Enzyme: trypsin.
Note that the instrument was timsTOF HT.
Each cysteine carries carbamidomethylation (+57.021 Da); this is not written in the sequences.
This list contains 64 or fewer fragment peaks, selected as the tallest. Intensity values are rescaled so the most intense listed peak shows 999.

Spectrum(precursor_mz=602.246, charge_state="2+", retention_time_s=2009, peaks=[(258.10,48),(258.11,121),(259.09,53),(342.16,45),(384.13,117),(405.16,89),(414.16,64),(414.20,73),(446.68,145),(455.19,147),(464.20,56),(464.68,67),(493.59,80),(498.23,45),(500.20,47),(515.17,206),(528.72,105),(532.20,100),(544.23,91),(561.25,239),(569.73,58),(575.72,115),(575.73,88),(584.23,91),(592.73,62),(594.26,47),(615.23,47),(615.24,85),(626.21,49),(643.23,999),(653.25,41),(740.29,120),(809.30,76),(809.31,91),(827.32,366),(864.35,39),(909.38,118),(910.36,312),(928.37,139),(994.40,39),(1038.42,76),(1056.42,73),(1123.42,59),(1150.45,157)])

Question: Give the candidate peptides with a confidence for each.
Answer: DMHMQPSTQE
Certainty: 99%

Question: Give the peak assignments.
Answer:
y2-H2O 258.11
y2-NH3 259.09
b3 384.13
b7-H2O++ 405.16
b7++ 414.16
y4 464.20
b8++ 464.68
b4 515.17
b9++ 528.72
y5-NH3 544.23
y5 561.25
b5-NH3 626.21
b5 643.23
b6 740.29
b7-H2O 809.31
b7 827.32
b8-H2O 910.36
b8 928.37
b9-H2O 1038.42
b9 1056.42